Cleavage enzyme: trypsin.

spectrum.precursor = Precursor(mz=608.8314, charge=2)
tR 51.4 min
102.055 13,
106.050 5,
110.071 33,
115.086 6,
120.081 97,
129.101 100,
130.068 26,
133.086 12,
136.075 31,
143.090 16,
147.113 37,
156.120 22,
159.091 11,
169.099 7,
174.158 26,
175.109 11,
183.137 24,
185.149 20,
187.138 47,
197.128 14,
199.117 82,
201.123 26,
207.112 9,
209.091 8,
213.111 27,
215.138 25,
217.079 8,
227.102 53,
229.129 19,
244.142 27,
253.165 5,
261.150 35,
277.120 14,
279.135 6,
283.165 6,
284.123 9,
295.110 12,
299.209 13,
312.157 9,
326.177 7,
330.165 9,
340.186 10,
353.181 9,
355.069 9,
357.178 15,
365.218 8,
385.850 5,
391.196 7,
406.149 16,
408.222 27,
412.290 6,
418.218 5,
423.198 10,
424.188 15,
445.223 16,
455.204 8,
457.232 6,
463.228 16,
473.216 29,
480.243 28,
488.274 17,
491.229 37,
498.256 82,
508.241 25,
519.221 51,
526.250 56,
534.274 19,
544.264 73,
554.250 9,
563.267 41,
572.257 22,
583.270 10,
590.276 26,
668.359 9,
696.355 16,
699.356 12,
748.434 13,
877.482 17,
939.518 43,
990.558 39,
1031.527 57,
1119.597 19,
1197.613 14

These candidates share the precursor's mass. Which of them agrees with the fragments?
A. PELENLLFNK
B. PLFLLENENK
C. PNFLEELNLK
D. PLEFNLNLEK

A = PELENLLFNK. How many b and y ions match? 10 for A, 2 for B, 2 for C and 4 for D.

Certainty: 99%
Peaks accounted for:
147.113,y1
408.222,y3
748.434,y6
877.482,y7
990.558,y8
1119.597,y9
227.102,b2
340.186,b3
583.270,b5
696.355,b6
129.101,y1-18
391.196,y3-17
209.091,b2-18
668.359,a6
102.055,E immonium
120.081,F immonium